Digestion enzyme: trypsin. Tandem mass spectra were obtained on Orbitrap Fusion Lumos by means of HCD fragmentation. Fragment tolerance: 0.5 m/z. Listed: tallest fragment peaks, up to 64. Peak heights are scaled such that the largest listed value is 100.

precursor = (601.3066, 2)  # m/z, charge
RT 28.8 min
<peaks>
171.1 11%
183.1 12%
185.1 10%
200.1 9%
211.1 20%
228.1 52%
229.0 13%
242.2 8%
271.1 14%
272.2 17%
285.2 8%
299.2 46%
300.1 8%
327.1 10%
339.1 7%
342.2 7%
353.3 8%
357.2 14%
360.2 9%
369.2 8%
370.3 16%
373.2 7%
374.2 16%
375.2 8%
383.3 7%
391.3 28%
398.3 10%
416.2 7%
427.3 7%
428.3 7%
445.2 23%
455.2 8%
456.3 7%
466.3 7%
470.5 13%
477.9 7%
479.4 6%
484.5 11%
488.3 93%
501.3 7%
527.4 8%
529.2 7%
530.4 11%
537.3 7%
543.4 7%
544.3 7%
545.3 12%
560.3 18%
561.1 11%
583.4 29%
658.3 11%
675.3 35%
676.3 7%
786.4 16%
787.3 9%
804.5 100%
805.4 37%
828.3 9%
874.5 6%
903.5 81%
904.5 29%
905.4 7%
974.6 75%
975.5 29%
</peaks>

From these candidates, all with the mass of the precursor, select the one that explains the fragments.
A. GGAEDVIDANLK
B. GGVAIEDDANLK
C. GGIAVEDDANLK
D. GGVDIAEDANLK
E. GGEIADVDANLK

C fits best.

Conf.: 0.99
Fragment assignments: 374.2 (y3), 445.2 (y4), 560.3 (y5), 675.3 (y6), 804.5 (y7), 903.5 (y8), 974.6 (y9), 228.1 (b3), 299.2 (b4), 398.3 (b5), 527.4 (b6), 828.3 (b9), 242.2 (y2-H2O), 357.2 (y3-NH3), 427.3 (y4-H2O), 543.4 (y5-NH3), 658.3 (y6-NH3), 786.4 (y7-H2O), 200.1 (a3), 271.1 (a4), 370.3 (a5), 676.3 (y6 isotope), 787.3 (y7-H2O isotope), 805.4 (y7 isotope), 904.5 (y8 isotope), 975.5 (y9 isotope)